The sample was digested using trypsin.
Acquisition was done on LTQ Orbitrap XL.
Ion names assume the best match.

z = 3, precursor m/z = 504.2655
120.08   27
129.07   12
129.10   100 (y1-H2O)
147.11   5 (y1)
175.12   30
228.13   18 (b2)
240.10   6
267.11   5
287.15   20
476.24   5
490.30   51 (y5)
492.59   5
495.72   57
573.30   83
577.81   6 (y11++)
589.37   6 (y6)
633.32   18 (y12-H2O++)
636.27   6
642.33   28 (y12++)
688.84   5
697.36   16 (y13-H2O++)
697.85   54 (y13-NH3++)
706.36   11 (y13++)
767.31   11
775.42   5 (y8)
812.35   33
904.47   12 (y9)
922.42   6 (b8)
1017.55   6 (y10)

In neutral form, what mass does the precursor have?
First m/z − 1.00728, then × 3: 1509.775 Da.

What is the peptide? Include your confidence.
VQEHIEDAVSKGAK
Conf.: firm, 99%

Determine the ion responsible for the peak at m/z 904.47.
The ion observed at m/z 904.47 is y9. It represents the last 9 residues (EDAVSKGAK), charge 1+.